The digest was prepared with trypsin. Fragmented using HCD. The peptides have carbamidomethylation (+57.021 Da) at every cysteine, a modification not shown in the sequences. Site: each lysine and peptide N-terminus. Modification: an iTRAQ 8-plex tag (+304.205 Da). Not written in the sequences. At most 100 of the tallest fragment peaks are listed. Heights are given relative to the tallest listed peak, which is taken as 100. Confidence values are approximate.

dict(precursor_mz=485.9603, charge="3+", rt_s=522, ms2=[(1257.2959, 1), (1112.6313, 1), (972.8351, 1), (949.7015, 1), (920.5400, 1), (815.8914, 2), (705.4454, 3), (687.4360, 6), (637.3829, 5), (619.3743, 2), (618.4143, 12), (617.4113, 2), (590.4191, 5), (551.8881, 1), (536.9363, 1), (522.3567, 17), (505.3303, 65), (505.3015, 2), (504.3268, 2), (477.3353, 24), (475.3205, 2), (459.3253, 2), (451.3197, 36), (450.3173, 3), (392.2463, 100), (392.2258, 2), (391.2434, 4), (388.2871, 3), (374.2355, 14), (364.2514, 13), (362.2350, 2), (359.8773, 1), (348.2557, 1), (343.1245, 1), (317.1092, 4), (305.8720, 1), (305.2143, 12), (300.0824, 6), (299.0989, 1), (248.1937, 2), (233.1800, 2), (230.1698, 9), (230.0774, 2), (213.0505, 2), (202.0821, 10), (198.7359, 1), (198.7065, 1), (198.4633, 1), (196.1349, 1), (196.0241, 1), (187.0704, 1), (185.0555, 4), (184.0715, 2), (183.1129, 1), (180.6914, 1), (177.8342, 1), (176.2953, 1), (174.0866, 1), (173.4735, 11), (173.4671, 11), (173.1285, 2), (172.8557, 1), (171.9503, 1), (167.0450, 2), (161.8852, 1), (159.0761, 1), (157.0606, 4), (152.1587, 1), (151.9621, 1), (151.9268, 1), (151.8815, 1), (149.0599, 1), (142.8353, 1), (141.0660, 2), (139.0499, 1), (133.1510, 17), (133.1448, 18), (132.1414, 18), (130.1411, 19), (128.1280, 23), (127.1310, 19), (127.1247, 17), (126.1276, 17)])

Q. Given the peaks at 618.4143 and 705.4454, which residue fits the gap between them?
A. The distance between the peaks is 87.0311, which fits the residue mass of serine (S), 87.0320.

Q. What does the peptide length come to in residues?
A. Length: 8 residues.

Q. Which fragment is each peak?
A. {"y1 +K": 451.32, "y2 +A": 522.36, "y3 +D": 637.38, "b1 +S": 392.25, "b2 +I": 505.33, "b3 +I": 618.41, "b4 +S": 705.45, "y3-18": 619.37, "b4-18": 687.44, "a1": 364.25, "a2": 477.34, "a3": 590.42, "int(DA-28)": 159.08, "int(SN-28)": 174.09, "int(SN-18)": 184.07, "int(DA)": 187.07, "int(SN)": 202.08, "int(ND)": 230.08, "int(SND-18)": 299.10, "int(SND)": 317.11, "cleaved tag": 305.21}

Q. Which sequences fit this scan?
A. SIISNDAK
Certainty: very strong, 99%

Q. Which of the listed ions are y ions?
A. y1, y2 and y3.